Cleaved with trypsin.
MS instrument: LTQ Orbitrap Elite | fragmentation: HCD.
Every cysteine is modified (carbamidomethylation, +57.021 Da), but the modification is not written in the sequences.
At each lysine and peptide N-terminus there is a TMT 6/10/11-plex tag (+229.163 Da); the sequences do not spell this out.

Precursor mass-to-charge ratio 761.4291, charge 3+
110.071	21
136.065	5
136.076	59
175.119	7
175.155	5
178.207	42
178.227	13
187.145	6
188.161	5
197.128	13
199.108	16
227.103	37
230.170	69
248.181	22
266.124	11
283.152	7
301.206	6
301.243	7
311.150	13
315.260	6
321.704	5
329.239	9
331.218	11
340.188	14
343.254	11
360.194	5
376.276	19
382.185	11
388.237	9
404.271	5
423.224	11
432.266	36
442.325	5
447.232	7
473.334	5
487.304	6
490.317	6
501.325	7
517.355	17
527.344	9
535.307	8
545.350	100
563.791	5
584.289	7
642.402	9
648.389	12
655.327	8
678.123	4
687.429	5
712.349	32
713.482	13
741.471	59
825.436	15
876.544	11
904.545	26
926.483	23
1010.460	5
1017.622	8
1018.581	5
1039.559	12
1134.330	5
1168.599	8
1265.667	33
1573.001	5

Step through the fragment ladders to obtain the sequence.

The precursor ion at m/z 761.4291 carries charge 3+, so its neutral mass is 2281.265 Da.

The y ions, taken from the C-terminus, build up from water plus a proton (19.018):
y1 175.119: +156.101 = R
y(n) 447.232: +272.113 = a gap, not read here
y(n) 584.289: +137.057 = H
y(n) 655.327: +71.038 = A
y(n) 712.349: +57.022 = G
y(n) 825.436: +113.087 = L/I
y(n) 926.483: +101.047 = T
y(n) 1039.559: +113.076 = L/I
y(n) 1168.599: +129.040 = E
y(n) 1265.667: +97.068 = P
Spacing between the final y ion and MH+: 1016.61 = a gap, not read here

Here is the b series, read from the N-terminus and starting from a proton (1.007):
b1 331.218: +330.211 = T with the terminal +229.16
b2 432.266: +101.048 = T
b3 545.350: +113.084 = L/I
b4 642.402: +97.052 = P
b5 741.471: +99.069 = V
b6 904.545: +163.074 = Y
b7 1017.622: +113.077 = L/I

From these steps alone: TTLPVYLPELTLGAH[gap 272.113]R. Read L as L or I.

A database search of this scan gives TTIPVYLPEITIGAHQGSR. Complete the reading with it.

QGS weighs 272.112, for the gap of 272.113.
The whole peptide comes to 2281.263 Da, against 2281.265 measured.

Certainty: almost certain
Peaks accounted for:
y1+	175.12
y4+	447.23
y5+	584.29
y6+	655.33
y7+	712.35
y8+	825.44
y9+	926.48
y10+	1039.56
y11+	1168.60
y12+	1265.67
b1+	331.22
b2+	432.27
b3+	545.35
b4+	642.40
b5+	741.47
b6+	904.55
b7+	1017.62
b3-H2O+	527.34
a2+	404.27
a3+	517.36
a6+	876.54
internal PV	197.13
internal PE-CO	199.11
internal PE	227.10
internal HQ	266.12
internal LPE	340.19
internal PVY	360.19
immonium H	110.07
immonium Y	136.08
intact tag	230.17